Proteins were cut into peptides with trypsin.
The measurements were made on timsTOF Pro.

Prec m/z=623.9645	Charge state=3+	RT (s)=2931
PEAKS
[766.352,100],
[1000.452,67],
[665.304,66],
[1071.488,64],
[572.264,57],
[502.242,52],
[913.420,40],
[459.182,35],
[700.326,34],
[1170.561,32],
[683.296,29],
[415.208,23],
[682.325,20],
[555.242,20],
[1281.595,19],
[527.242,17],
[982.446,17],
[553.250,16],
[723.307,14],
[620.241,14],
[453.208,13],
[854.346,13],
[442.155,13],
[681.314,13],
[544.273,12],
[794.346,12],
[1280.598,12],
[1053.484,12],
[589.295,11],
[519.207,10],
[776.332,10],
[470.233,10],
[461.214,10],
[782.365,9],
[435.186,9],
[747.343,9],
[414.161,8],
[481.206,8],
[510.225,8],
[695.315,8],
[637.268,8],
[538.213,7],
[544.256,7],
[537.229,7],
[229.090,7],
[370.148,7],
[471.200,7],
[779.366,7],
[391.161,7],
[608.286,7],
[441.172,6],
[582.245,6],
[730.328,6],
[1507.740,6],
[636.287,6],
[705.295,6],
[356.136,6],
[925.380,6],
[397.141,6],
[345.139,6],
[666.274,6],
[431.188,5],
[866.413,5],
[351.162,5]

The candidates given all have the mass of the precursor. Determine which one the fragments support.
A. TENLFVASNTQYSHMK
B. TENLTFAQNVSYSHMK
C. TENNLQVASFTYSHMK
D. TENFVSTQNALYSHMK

C

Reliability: confident
Identified fragments:
766.352 y6+
1000.452 y8+
665.304 y5+
1071.488 y9+
572.264 b5+
502.242 y4+
913.420 y7+
459.182 b4+
700.326 b6+
1170.561 y10+
683.296 b6-NH3+
415.208 y3+
555.242 b5-NH3+
1281.595 y11-NH3+
527.242 y9-H2O++
982.446 y8-H2O+
442.155 b4-NH3+
544.273 a5+
1280.598 y11-H2O+
1053.484 y9-H2O+
470.233 internal NNLQ
782.365 b7-NH3+
229.090 internal NN
441.172 b4-H2O+
1507.740 y13-H2O+
356.136 internal SHM
345.139 b3+
431.188 a4+